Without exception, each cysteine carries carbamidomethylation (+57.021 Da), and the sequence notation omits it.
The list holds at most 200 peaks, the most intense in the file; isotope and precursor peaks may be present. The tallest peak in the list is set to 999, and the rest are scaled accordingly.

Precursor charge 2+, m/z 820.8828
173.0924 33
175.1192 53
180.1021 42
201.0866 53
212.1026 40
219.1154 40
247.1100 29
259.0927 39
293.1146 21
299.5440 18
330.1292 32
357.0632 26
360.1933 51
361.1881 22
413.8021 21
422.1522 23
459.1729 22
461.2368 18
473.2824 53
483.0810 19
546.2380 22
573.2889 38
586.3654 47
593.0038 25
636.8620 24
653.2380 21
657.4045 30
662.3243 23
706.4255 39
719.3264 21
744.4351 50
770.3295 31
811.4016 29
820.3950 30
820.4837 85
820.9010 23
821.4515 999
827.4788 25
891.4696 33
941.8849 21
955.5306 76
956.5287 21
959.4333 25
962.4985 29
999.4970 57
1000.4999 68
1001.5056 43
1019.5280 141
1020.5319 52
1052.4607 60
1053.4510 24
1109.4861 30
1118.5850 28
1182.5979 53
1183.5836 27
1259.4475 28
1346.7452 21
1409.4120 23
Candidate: AEEEYGAM[Oxidation]SAIAGAVR
Match probability: 99%
Modified residues: oxidation on M8 | Chemical formula: C68H109N19O26S | Theoretical neutral mass: 1639.7512 Da | Mass error: -0.1 ppm | Intensity explained: 26% | Bond coverage: 11 of 15 | Source protein: Ferredoxin oxidoreductase alpha subunit (forA2, O67229) | Protein positions: 71-86 | Observed mass: 1639.751 Da
Fragment assignments: 173.0924: a2 | 175.1192: y1 | 201.0866: b2 | 330.1292: b3 | 422.1522: internal-EEY | 459.1729: b4 | 473.2824: y5 | 586.3654: y6 | 657.4045: y7 | 744.4351: y8 | 891.4696: y9 | 955.5306: y11-CH4SO | 956.5287: y11-CH4SO+i | 962.4985: y10 | 1019.5280: y11 | 1020.5319: y11+i | 1182.5979: y12

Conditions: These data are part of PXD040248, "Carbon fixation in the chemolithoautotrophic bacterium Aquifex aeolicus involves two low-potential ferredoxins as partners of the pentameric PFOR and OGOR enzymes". Sample from Aquifex aeolicus. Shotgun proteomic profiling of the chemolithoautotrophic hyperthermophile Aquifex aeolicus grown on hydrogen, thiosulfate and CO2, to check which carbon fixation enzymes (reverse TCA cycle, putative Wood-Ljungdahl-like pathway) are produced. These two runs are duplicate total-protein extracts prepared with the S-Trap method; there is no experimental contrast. Sample conditions: strain: VF5; material: cells; medium: SME mineral medium with thiosulfate under H2/CO2; time: late exponential phase; extract: total protein extract (5% SDS), S-Trap digestion. Protease for the digest: trypsin. How were the spectra acquired? On Q Exactive, using HCD.